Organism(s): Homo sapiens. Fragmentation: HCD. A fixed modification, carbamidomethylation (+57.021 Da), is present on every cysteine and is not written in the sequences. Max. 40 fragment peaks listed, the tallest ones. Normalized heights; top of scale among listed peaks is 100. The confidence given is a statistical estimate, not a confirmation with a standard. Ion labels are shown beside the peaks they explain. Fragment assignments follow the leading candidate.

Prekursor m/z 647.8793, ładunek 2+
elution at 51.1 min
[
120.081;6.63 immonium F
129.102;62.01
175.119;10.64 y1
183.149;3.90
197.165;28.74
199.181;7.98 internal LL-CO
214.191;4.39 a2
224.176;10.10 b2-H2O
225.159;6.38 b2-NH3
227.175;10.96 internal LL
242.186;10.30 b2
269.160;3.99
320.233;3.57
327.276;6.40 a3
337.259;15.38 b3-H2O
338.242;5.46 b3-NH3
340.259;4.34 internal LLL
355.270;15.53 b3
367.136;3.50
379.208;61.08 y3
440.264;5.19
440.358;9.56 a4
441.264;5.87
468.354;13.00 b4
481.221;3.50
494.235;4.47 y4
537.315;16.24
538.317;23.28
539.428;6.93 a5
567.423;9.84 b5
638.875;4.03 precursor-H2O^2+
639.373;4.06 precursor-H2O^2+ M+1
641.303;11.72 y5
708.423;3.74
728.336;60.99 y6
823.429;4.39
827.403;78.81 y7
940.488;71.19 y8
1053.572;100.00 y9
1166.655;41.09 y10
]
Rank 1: KLLLVSFDGFR (confidence 0.99)
Modifications: none; Formula: C62H99N15O15; Theoretical neutral mass: 1293.7445 Da; Precursor mass error: -0.4 ppm; Explained intensity: 78%; Bond coverage: 9 of 10; Measured neutral mass: 1293.744 Da; Order taken from the database: G9-F10